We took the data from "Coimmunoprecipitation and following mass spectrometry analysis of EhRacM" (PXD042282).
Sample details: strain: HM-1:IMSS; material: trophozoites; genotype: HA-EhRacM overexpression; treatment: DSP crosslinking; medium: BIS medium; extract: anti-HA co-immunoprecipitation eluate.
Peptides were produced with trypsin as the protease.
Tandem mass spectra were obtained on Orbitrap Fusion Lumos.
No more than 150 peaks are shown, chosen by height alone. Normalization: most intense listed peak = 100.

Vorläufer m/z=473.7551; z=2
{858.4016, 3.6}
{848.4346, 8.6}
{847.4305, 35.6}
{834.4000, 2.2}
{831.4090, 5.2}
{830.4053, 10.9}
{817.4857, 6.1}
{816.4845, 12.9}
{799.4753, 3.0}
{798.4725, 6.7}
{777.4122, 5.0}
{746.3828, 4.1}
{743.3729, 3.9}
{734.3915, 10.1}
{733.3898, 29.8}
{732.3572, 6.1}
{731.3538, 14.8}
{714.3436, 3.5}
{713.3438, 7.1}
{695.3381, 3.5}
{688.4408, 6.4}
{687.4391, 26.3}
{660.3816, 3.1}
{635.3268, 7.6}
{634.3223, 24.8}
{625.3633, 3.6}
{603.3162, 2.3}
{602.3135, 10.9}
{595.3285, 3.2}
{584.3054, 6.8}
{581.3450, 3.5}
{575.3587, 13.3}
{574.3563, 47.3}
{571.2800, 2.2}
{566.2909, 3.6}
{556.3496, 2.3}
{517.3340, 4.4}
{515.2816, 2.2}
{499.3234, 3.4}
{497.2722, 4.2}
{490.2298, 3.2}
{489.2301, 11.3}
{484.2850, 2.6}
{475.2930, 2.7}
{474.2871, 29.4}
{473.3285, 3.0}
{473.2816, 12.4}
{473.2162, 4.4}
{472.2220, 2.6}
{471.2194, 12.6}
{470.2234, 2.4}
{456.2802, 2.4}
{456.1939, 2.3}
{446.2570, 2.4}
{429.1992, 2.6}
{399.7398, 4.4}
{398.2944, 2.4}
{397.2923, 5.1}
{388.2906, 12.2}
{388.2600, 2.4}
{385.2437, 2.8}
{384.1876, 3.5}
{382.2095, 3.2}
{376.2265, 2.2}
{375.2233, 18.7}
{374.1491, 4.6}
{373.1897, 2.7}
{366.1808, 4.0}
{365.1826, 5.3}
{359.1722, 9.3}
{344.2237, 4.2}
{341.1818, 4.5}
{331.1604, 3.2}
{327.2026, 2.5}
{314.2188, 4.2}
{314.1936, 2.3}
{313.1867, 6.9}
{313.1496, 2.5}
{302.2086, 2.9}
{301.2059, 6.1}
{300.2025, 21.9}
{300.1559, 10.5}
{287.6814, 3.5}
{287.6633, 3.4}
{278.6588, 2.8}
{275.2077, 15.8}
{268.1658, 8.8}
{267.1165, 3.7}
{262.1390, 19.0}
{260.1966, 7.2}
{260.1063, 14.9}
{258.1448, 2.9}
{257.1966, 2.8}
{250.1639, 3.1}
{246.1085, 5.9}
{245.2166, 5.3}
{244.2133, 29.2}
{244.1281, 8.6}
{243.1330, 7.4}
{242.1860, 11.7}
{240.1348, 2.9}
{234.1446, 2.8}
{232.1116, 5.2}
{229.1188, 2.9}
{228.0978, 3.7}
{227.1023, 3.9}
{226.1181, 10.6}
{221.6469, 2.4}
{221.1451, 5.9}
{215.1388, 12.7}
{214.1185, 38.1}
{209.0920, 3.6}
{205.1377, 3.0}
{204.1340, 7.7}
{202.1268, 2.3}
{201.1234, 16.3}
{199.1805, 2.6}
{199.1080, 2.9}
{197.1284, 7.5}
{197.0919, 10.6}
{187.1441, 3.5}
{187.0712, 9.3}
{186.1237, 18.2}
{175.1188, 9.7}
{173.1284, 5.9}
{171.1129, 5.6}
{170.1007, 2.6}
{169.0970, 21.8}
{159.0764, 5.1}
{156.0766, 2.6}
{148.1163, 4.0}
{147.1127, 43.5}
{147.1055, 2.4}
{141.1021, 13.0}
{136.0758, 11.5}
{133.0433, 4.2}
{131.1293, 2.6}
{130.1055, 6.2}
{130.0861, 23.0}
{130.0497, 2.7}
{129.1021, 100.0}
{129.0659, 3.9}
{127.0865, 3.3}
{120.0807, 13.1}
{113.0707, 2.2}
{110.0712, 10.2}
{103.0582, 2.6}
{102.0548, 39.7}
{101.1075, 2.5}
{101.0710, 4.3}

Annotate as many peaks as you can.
{"147.11": "y1 +K", "262.14": "y2 +D", "375.22": "y3 +I", "634.32": "y5 +C[+57.0215]V", "733.39": "y6 +V", "847.43": "y7 +N", "214.12": "b2 +VN", "313.19": "b3 +V", "129.10": "y1-H2O", "130.09": "y1-NH3", "244.13": "y2-H2O", "456.28": "y4-H2O", "830.41": "y7-NH3", "197.09": "b2-NH3", "456.19": "b4-NH3", "186.12": "a2", "359.17": "internal-VC[+57.0215]V", "373.19": "internal-C[+57.0215]VI", "374.15": "internal-NVC[+57.0215]", "473.22": "internal-NVC[+57.0215]V", "101.11": "immonium K", "133.04": "immonium C(cam)", "130.11": "y1-H2O isotope", "148.12": "y1 isotope", "376.23": "y3 isotope", "635.33": "y5 isotope", "734.39": "y6 isotope", "831.41": "y7-NH3 isotope", "848.43": "y7 isotope"}

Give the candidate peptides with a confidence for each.
* VNVC[+57.0215]VIDK, near certain, 99%

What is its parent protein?
proteasome endopeptidase complex (EHI_148040, C4LSX4), residues 200 to 207.